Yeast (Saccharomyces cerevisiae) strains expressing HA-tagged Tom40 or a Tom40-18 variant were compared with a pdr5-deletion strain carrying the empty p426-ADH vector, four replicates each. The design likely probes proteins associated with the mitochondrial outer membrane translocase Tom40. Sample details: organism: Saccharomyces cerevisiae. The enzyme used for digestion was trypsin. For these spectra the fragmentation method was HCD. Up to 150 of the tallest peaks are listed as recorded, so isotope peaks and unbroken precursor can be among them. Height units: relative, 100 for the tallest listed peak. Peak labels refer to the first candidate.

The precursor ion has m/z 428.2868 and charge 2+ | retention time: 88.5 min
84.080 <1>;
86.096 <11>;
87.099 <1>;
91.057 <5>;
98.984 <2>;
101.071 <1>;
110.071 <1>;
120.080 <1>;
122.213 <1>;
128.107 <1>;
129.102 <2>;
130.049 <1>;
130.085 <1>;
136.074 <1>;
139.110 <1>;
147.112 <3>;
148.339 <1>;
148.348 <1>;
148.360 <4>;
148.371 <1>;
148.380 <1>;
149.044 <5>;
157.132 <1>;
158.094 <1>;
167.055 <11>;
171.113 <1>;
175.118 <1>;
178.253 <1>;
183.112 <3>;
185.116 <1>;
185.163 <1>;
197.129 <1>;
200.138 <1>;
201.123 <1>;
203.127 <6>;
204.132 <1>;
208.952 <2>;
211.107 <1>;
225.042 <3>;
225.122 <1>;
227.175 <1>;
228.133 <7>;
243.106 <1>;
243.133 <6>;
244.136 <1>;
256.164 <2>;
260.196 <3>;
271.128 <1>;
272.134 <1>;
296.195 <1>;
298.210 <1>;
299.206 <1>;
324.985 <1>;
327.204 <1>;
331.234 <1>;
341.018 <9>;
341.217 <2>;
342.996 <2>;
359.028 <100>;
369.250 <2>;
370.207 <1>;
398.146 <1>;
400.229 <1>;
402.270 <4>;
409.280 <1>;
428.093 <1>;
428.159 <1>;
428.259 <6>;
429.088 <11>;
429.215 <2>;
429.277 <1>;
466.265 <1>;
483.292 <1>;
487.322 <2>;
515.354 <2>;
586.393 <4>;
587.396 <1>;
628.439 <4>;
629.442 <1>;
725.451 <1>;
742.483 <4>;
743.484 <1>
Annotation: 147.112 y1, 260.196 y2, 331.234 y3, 402.270 y4, 515.354 y5, 628.439 y6, 742.483 y7, 228.133 b2, 341.217 b3, 129.102 y1-18, 130.085 y1-17, 725.451 y7-17, 211.107 b2-17, 200.138 a2, 84.080 K-17 immonium, 86.096 L/I immonium, 87.099 L/I immonium iso1, 629.442 y6 iso1, 743.484 y7 iso1
Likeliest peptide: INLIAAIK (prob. 0.99)
Elemental formula: C40H74N10O10 | Explained intensity: 18% | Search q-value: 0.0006 | Precursor neutral mass: 854.559 Da